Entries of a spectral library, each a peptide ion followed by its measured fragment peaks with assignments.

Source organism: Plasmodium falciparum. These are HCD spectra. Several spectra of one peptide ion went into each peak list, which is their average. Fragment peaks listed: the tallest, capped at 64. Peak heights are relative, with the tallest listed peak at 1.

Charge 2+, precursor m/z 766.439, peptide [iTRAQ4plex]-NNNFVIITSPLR
m/z: 110.072, rel: 0.69
m/z: 129.103, rel: 0.17
m/z: 133.043, rel: 0.07
m/z: 136.076, rel: 0.49
m/z: 145.108, rel: 1.00, id: intact tag
m/z: 156.077, rel: 0.07
m/z: 158.093, rel: 0.11, id: y1-NH3
m/z: 159.092, rel: 0.18
m/z: 175.120, rel: 0.56, id: y1
m/z: 183.150, rel: 0.13, id: PL-CO internal
m/z: 185.093, rel: 0.07, id: SP internal
m/z: 188.151, rel: 0.11
m/z: 197.129, rel: 0.05, id: IT-H2O internal
m/z: 201.124, rel: 0.07
m/z: 202.083, rel: 0.05
m/z: 209.104, rel: 0.05
m/z: 211.145, rel: 0.10, id: PL internal
m/z: 215.140, rel: 0.12, id: IT internal
m/z: 216.099, rel: 0.07
m/z: 228.135, rel: 0.10
m/z: 228.183, rel: 0.12
m/z: 230.199, rel: 0.19
m/z: 233.166, rel: 0.05
m/z: 240.099, rel: 0.05
m/z: 243.135, rel: 0.06
m/z: 244.094, rel: 0.08
m/z: 252.110, rel: 0.06
m/z: 258.194, rel: 0.36
m/z: 259.152, rel: 0.29, id: b1
m/z: 260.138, rel: 0.07
m/z: 291.216, rel: 0.85
m/z: 301.202, rel: 0.07
m/z: 348.238, rel: 0.15
m/z: 368.230, rel: 0.28, id: y3-NH3
m/z: 371.279, rel: 0.09
m/z: 373.197, rel: 0.12, id: b2
m/z: 385.257, rel: 0.13, id: y3
m/z: 388.269, rel: 0.25
m/z: 404.301, rel: 0.21
m/z: 459.245, rel: 0.11, id: a3
m/z: 472.290, rel: 0.15, id: y4
m/z: 482.289, rel: 0.09
m/z: 487.238, rel: 0.35, id: b3
m/z: 502.262, rel: 0.08
m/z: 535.302, rel: 0.06
m/z: 573.340, rel: 0.27, id: y5
m/z: 606.314, rel: 0.24, id: a4
m/z: 617.286, rel: 0.07, id: b4-NH3
m/z: 634.309, rel: 0.47, id: b4
m/z: 686.424, rel: 0.33, id: y6
m/z: 716.354, rel: 0.08, id: b5-NH3
m/z: 733.379, rel: 0.39, id: b5
m/z: 757.932, rel: 0.22, id: prec-NH3 2+
m/z: 799.507, rel: 0.44, id: y7
m/z: 829.438, rel: 0.06, id: b6-NH3
m/z: 846.465, rel: 0.19, id: b6
m/z: 898.575, rel: 0.38, id: y8
m/z: 1045.644, rel: 0.21, id: y9
m/z: 1273.735, rel: 0.21, id: y11
m/z: 1370.757, rel: 0.10
m/z: 1387.784, rel: 0.47
m/z: 1398.749, rel: 0.06
m/z: 1400.748, rel: 0.11
m/z: 1401.752, rel: 0.11
Confidence in the match: 99%

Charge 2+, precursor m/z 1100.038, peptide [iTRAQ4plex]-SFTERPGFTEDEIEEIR
m/z: 110.072, rel: 0.21
m/z: 129.102, rel: 0.08
m/z: 136.076, rel: 0.24
m/z: 145.108, rel: 0.31, id: intact tag
m/z: 158.092, rel: 0.12, id: y1-NH3
m/z: 175.119, rel: 0.60, id: y1
m/z: 197.129, rel: 0.09
m/z: 201.124, rel: 0.06
m/z: 212.103, rel: 0.06
m/z: 213.087, rel: 0.09, id: TE-H2O internal
m/z: 214.118, rel: 0.08
m/z: 215.139, rel: 0.14, id: EI-CO internal
m/z: 217.082, rel: 0.12, id: ED-CO internal
m/z: 226.119, rel: 0.08
m/z: 228.134, rel: 0.06
m/z: 228.182, rel: 0.13
m/z: 229.093, rel: 0.06
m/z: 231.098, rel: 0.07, id: TE internal
m/z: 232.141, rel: 0.14, id: b1
m/z: 241.082, rel: 0.06, id: EE-H2O internal
m/z: 243.134, rel: 0.08, id: EI internal
m/z: 245.077, rel: 0.08, id: ED internal
m/z: 258.193, rel: 0.07
m/z: 259.092, rel: 0.08, id: EE internal
m/z: 271.176, rel: 0.11, id: y2-NH3
m/z: 288.203, rel: 0.76, id: y2
m/z: 291.216, rel: 1.00
m/z: 326.171, rel: 0.15
m/z: 372.176, rel: 0.07, id: EIE internal
m/z: 379.210, rel: 0.10, id: b2
m/z: 388.268, rel: 0.20
m/z: 390.283, rel: 0.09
m/z: 402.248, rel: 0.11
m/z: 404.298, rel: 0.10
m/z: 417.246, rel: 0.19, id: y3
m/z: 420.259, rel: 0.25
m/z: 454.280, rel: 0.13
m/z: 462.246, rel: 0.18, id: b3-H2O
m/z: 480.257, rel: 0.11, id: b3
m/z: 546.289, rel: 0.06, id: y4
m/z: 591.292, rel: 0.05, id: b4-H2O
m/z: 609.303, rel: 0.14, id: b4
m/z: 659.372, rel: 0.17, id: y5
m/z: 706.335, rel: 0.26, id: b11 2+
m/z: 723.380, rel: 0.11
m/z: 737.409, rel: 0.07, id: a5
m/z: 748.377, rel: 0.22, id: b5-NH3
m/z: 765.403, rel: 0.18, id: b5
m/z: 770.407, rel: 0.08, id: y6-H2O
m/z: 770.856, rel: 0.28, id: b12 2+
m/z: 788.416, rel: 0.42, id: y6
m/z: 795.893, rel: 0.15, id: y13 2+
m/z: 827.400, rel: 0.07, id: b13 2+
m/z: 891.919, rel: 0.11, id: b14 2+
m/z: 903.445, rel: 0.09, id: y7
m/z: 956.442, rel: 0.10, id: b15 2+
m/z: 1057.552, rel: 0.14
m/z: 1078.026, rel: 0.12
m/z: 1082.530, rel: 0.29
m/z: 1091.033, rel: 0.17, id: prec-H2O 2+
m/z: 1411.661, rel: 0.21, id: b11
m/z: 1434.676, rel: 0.34, id: y12
m/z: 1540.702, rel: 0.08, id: b12
m/z: 1911.868, rel: 0.06, id: b15
Confidence in the match: 99%

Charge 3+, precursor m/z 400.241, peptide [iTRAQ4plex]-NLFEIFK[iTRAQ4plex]
m/z: 102.055, rel: 0.15, id: E immonium
m/z: 104.954, rel: 0.02
m/z: 105.544, rel: 0.02
m/z: 107.902, rel: 0.02
m/z: 108.785, rel: 0.02
m/z: 130.050, rel: 0.04
m/z: 132.893, rel: 0.02
m/z: 145.109, rel: 0.06, id: intact tag
m/z: 145.113, rel: 0.03
m/z: 152.290, rel: 0.02
m/z: 158.540, rel: 0.02
m/z: 163.884, rel: 0.02
m/z: 175.300, rel: 0.02
m/z: 197.128, rel: 0.03
m/z: 199.072, rel: 0.02
m/z: 211.381, rel: 0.02
m/z: 219.645, rel: 0.11, id: y2 2+
m/z: 233.165, rel: 0.03
m/z: 237.714, rel: 0.02
m/z: 238.291, rel: 0.02
m/z: 246.157, rel: 0.02
m/z: 259.152, rel: 0.05, id: b1
m/z: 259.157, rel: 0.04
m/z: 277.893, rel: 0.02
m/z: 291.214, rel: 0.26, id: y1
m/z: 291.220, rel: 0.08
m/z: 307.711, rel: 0.02
m/z: 330.766, rel: 0.02
m/z: 344.238, rel: 0.03, id: a2
m/z: 362.607, rel: 0.02
m/z: 372.234, rel: 0.31, id: b2
m/z: 378.911, rel: 0.02
m/z: 418.995, rel: 0.03
m/z: 437.507, rel: 0.02
m/z: 438.282, rel: 1.00, id: y2
m/z: 467.233, rel: 0.02
m/z: 488.310, rel: 0.02
m/z: 491.309, rel: 0.09, id: a3
m/z: 500.783, rel: 0.02
m/z: 519.304, rel: 0.29, id: b3
m/z: 526.494, rel: 0.02
m/z: 551.366, rel: 0.22, id: y3
m/z: 620.350, rel: 0.09, id: a4
m/z: 640.313, rel: 0.02
m/z: 647.344, rel: 0.03
m/z: 648.346, rel: 0.88, id: b4
m/z: 662.397, rel: 0.05, id: y4-H2O
m/z: 665.510, rel: 0.02
m/z: 680.408, rel: 0.03, id: y4
m/z: 684.435, rel: 0.02
m/z: 743.418, rel: 0.03, id: b5-H2O
m/z: 761.429, rel: 0.06, id: b5
m/z: 762.770, rel: 0.02
m/z: 831.693, rel: 0.02
m/z: 874.393, rel: 0.02
m/z: 891.769, rel: 0.02
m/z: 900.877, rel: 0.02
m/z: 952.582, rel: 0.02
m/z: 1055.869, rel: 0.02
m/z: 1057.151, rel: 0.02
m/z: 1107.143, rel: 0.02
m/z: 1140.839, rel: 0.02
m/z: 1142.943, rel: 0.02
m/z: 1142.989, rel: 0.02
Confidence in the match: 99%

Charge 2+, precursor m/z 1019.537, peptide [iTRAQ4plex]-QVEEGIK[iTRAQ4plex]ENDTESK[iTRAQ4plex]
m/z: 145.107, rel: 0.31
m/z: 145.109, rel: 0.35, id: intact tag
m/z: 145.113, rel: 0.22
m/z: 228.184, rel: 0.06
m/z: 245.173, rel: 0.09, id: a1
m/z: 273.167, rel: 0.34, id: b1
m/z: 273.173, rel: 0.16
m/z: 291.213, rel: 0.20, id: y1
m/z: 291.220, rel: 0.11
m/z: 344.240, rel: 0.05, id: a2
m/z: 372.234, rel: 0.21, id: b2
m/z: 378.245, rel: 0.55, id: y2
m/z: 473.284, rel: 0.08, id: a3
m/z: 501.278, rel: 0.43, id: b3
m/z: 507.289, rel: 0.16, id: y3
m/z: 608.337, rel: 1.00, id: y4
m/z: 619.830, rel: 0.08, id: y8 2+
m/z: 630.322, rel: 0.56, id: b4
m/z: 687.343, rel: 0.55, id: b5
m/z: 704.880, rel: 0.30, id: y10 2+
m/z: 715.872, rel: 0.13, id: b10 2+
m/z: 723.364, rel: 0.15, id: y5
m/z: 760.392, rel: 0.05, id: y11-H2O 2+
m/z: 769.401, rel: 0.20, id: y11 2+
m/z: 772.432, rel: 0.09, id: a6
m/z: 800.427, rel: 0.34, id: b6
m/z: 820.380, rel: 0.05, id: y6-NH3
m/z: 830.919, rel: 0.12, id: b12 2+
m/z: 833.922, rel: 0.13, id: y12 2+
m/z: 837.408, rel: 0.42, id: y6
m/z: 861.403, rel: 0.05
m/z: 883.461, rel: 0.12, id: y13 2+
m/z: 930.465, rel: 0.08
m/z: 939.476, rel: 0.06
m/z: 947.485, rel: 0.15
m/z: 948.438, rel: 0.10, id: y7-H2O
m/z: 966.450, rel: 0.45, id: y7
m/z: 997.524, rel: 0.07
m/z: 1001.526, rel: 0.07
m/z: 1002.023, rel: 0.16
m/z: 1010.035, rel: 0.09
m/z: 1010.531, rel: 0.99, id: prec-H2O 2+
m/z: 1031.512, rel: 0.06
m/z: 1059.509, rel: 0.06
m/z: 1072.627, rel: 0.35, id: b7
m/z: 1094.543, rel: 0.07
m/z: 1201.668, rel: 0.27, id: b8
m/z: 1238.646, rel: 0.55, id: y8
m/z: 1264.649, rel: 0.06
m/z: 1315.708, rel: 0.12, id: b9
m/z: 1351.725, rel: 0.09, id: y9
m/z: 1388.669, rel: 0.05
m/z: 1408.754, rel: 0.50, id: y10
m/z: 1430.736, rel: 0.49, id: b10
m/z: 1519.784, rel: 0.07, id: y11-H2O
m/z: 1537.794, rel: 0.19, id: y11
m/z: 1648.828, rel: 0.05, id: y12-H2O
m/z: 1660.828, rel: 0.13, id: b12
m/z: 1666.839, rel: 0.18, id: y12
m/z: 1765.906, rel: 0.13, id: y13
m/z: 1875.945, rel: 0.06
m/z: 1876.937, rel: 0.10
m/z: 1893.966, rel: 0.34
m/z: 1992.043, rel: 0.06
Confidence in the match: 99%

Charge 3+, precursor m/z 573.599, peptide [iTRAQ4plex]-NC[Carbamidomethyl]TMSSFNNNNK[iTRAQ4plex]
m/z: 101.072, rel: 0.11
m/z: 102.056, rel: 0.15
m/z: 104.053, rel: 0.21, id: M immonium
m/z: 110.072, rel: 0.85
m/z: 129.067, rel: 0.10
m/z: 129.103, rel: 0.52
m/z: 130.087, rel: 0.24
m/z: 133.062, rel: 0.17
m/z: 136.063, rel: 0.13
m/z: 136.077, rel: 0.53
m/z: 143.119, rel: 0.12
m/z: 145.109, rel: 0.52, id: intact tag
m/z: 147.114, rel: 0.36
m/z: 156.078, rel: 0.16
m/z: 175.120, rel: 0.24
m/z: 184.073, rel: 0.19
m/z: 186.125, rel: 0.10
m/z: 200.141, rel: 0.11
m/z: 207.114, rel: 0.15
m/z: 212.068, rel: 0.23
m/z: 212.104, rel: 0.16
m/z: 226.120, rel: 0.10
m/z: 228.136, rel: 0.10
m/z: 228.184, rel: 0.21
m/z: 229.095, rel: 0.26
m/z: 230.079, rel: 0.15
m/z: 258.195, rel: 0.12
m/z: 259.154, rel: 0.23, id: b1
m/z: 261.158, rel: 0.09
m/z: 291.217, rel: 1.00, id: y1
m/z: 301.201, rel: 0.11
m/z: 309.086, rel: 0.11
m/z: 326.149, rel: 0.16
m/z: 362.681, rel: 0.12
m/z: 388.236, rel: 0.21, id: y2-NH3
m/z: 390.286, rel: 0.16
m/z: 402.249, rel: 0.12
m/z: 405.261, rel: 0.64, id: y2
m/z: 419.186, rel: 0.15, id: b2
m/z: 485.251, rel: 0.11
m/z: 502.225, rel: 0.24, id: b3-H2O
m/z: 502.278, rel: 0.16, id: y3-NH3
m/z: 519.305, rel: 0.30, id: y3
m/z: 520.235, rel: 0.44, id: b3
m/z: 561.305, rel: 0.82
m/z: 585.340, rel: 0.40
m/z: 590.272, rel: 0.10
m/z: 616.322, rel: 0.16, id: y4-NH3
m/z: 623.282, rel: 0.11, id: a4
m/z: 633.265, rel: 0.10, id: b4-H2O
m/z: 633.350, rel: 0.20, id: y4
m/z: 651.276, rel: 0.26, id: b4
m/z: 688.307, rel: 0.11
m/z: 713.339, rel: 0.11
m/z: 720.298, rel: 0.25, id: b5-H2O
m/z: 730.365, rel: 0.20, id: y5-NH3
m/z: 738.309, rel: 0.16, id: b5
m/z: 747.393, rel: 0.17, id: y5
m/z: 772.404, rel: 0.20
m/z: 789.318, rel: 0.19
m/z: 807.330, rel: 0.31, id: b6-H2O
m/z: 825.341, rel: 0.11, id: b6
m/z: 886.445, rel: 0.18
m/z: 888.450, rel: 0.11
Confidence in the match: 99%

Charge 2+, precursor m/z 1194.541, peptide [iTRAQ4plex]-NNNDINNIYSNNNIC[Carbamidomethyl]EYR
m/z: 110.072, rel: 0.46
m/z: 129.102, rel: 0.22
m/z: 136.076, rel: 0.47, id: Y immonium
m/z: 138.055, rel: 0.08
m/z: 145.109, rel: 0.40, id: intact tag
m/z: 147.113, rel: 0.21
m/z: 173.512, rel: 0.20
m/z: 175.120, rel: 0.40, id: y1
m/z: 184.072, rel: 0.19
m/z: 186.124, rel: 0.08
m/z: 200.140, rel: 0.08
m/z: 202.083, rel: 0.09
m/z: 212.067, rel: 0.19
m/z: 212.104, rel: 0.09
m/z: 215.140, rel: 0.08
m/z: 216.099, rel: 0.16
m/z: 226.120, rel: 0.08
m/z: 228.135, rel: 0.24
m/z: 228.184, rel: 0.08
m/z: 229.094, rel: 0.60
m/z: 230.078, rel: 0.29
m/z: 232.141, rel: 0.08
m/z: 244.093, rel: 0.09
m/z: 259.153, rel: 0.30, id: b1
m/z: 260.198, rel: 0.16
m/z: 278.114, rel: 0.16
m/z: 291.216, rel: 0.93
m/z: 300.156, rel: 0.08
m/z: 326.111, rel: 0.13
m/z: 338.183, rel: 0.23, id: y2
m/z: 342.179, rel: 0.15, id: INN internal
m/z: 343.137, rel: 0.08, id: NNN internal
m/z: 373.197, rel: 0.15, id: b2
m/z: 373.282, rel: 0.24
m/z: 374.181, rel: 0.09
m/z: 378.248, rel: 0.18
m/z: 404.302, rel: 0.15
m/z: 405.260, rel: 0.24
m/z: 416.144, rel: 0.16
m/z: 438.201, rel: 0.08
m/z: 480.174, rel: 0.16
m/z: 486.365, rel: 0.09
m/z: 523.182, rel: 0.18
m/z: 534.778, rel: 0.08
m/z: 563.176, rel: 0.16
m/z: 585.239, rel: 0.08
m/z: 602.267, rel: 1.00, id: b4
m/z: 627.257, rel: 0.08, id: y4
m/z: 666.238, rel: 0.25
m/z: 672.433, rel: 0.20
m/z: 692.215, rel: 0.31
m/z: 709.245, rel: 0.38
m/z: 721.322, rel: 0.17
m/z: 822.328, rel: 0.17
m/z: 829.399, rel: 0.16, id: b6
m/z: 864.426, rel: 0.08
m/z: 926.414, rel: 0.08, id: b7-NH3
m/z: 943.440, rel: 0.38, id: b7
m/z: 1056.516, rel: 0.08, id: b8
m/z: 1151.592, rel: 0.23
m/z: 1169.503, rel: 0.21, id: y9
m/z: 1186.038, rel: 0.13, id: prec-NH3 2+
m/z: 1332.573, rel: 0.38, id: y10
m/z: 1445.649, rel: 0.07, id: y11
Confidence in the match: 99%